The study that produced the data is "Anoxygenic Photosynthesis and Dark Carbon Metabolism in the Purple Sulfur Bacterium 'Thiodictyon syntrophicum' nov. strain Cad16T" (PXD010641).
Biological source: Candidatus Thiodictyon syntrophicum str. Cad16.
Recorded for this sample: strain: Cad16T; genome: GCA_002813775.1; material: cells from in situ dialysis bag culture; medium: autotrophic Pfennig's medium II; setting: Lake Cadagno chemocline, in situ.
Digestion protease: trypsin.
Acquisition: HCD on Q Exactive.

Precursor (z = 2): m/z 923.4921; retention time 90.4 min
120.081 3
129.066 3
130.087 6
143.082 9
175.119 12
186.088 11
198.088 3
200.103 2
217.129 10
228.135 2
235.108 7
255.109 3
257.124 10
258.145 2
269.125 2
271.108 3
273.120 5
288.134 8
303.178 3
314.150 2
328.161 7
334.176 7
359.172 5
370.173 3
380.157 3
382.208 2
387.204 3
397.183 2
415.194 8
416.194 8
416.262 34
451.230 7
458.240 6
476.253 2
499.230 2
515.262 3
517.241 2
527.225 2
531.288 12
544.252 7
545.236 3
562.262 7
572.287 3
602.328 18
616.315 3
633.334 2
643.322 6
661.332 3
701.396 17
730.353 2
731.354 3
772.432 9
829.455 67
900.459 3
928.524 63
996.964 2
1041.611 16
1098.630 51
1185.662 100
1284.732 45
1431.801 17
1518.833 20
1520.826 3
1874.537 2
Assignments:
| m/z | ion |
|---|---|
| 120.081 | immonium F |
| 129.066 | internal AG |
| 143.082 | b2 |
| 175.119 | y1 |
| 186.088 | internal GQ |
| 200.103 | b3 |
| 228.135 | internal VGA |
| 235.108 | internal SF |
| 255.109 | internal GQS-H2O |
| 257.124 | internal AGQ |
| 258.145 | internal SGI |
| 273.120 | internal GQS |
| 303.178 | y2 |
| 328.161 | b4 |
| 334.176 | internal SFV |
| 397.183 | b5-H2O |
| 415.194 | b5 |
| 416.262 | y3 |
| 531.288 | y4 |
| 544.252 | b6-H2O |
| 545.236 | b6-NH3 |
| 562.262 | b6 |
| 602.328 | y5 |
| 633.334 | a7 |
| 643.322 | b7-H2O |
| 661.332 | b7 |
| 701.396 | y6 |
| 730.353 | b8-H2O |
| 772.432 | y7 |
| 829.455 | y8 |
| 900.459 | b10-H2O |
| 928.524 | y9 |
| 1041.611 | y10 |
| 1098.630 | y11 |
| 1185.662 | y12 |
| 1284.732 | y13 |
| 1431.801 | y14 |
| 1518.833 | y15 |
Best hit: AAGQSFVSGIVGAVADIQR (prob. 0.99)
Mods: none; Precursor error: -2.6 ppm; Bond coverage: 17 of 18; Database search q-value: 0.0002; Order taken from the database: none